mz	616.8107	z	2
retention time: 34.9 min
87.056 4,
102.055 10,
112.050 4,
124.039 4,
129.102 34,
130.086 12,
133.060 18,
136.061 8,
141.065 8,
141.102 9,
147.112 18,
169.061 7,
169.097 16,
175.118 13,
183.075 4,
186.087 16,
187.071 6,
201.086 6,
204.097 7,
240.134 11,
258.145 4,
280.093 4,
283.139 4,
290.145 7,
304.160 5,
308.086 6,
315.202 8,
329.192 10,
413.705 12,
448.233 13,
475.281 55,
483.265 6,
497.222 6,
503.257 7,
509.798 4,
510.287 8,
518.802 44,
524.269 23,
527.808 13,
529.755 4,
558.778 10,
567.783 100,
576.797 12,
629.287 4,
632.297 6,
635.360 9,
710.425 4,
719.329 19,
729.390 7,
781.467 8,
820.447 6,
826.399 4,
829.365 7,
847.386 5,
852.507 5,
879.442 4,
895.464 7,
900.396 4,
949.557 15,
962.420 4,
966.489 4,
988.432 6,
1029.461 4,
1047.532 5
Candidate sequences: {"ANPAAVRAS[+79.9663]PAK": "confident, 99%"}
Modifications: phosphorylation on S9
Monoisotopic mass: 1231.6074 Da
Precursor error: -0.5 ppm
Matched intensity: 33%
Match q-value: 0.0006
Protein: Treacle ribosome biosis factor 1 (TCOF1, A0A5F8AIZ1)
Organism: Macaca mulatta
Residues the ladder does not order: A1-N2, A5-S9, P10-A11
Labelled peaks: [(87.056, "imm N"), (129.102, "y1-H2O"), (130.086, "y1-NH3"), (147.112, "y1"), (169.061, "b2-NH3"), (186.087, "b2"), (240.134, "int PAA"), (283.139, "b3"), (315.202, "y3"), (475.281, "y10-H3PO4^2"), (524.269, "y10^2"), (710.425, "y7-H3PO4"), (781.467, "y8-H3PO4"), (820.447, "b9-H3PO4"), (852.507, "y9-H3PO4"), (879.442, "y8"), (949.557, "y10-H3PO4"), (1047.532, "y10")]

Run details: Species in the dataset: Macaca mulatta and Rattus norvegicus. The proteins were cleaved with trypsin. What were the spectra measured on? Q Exactive.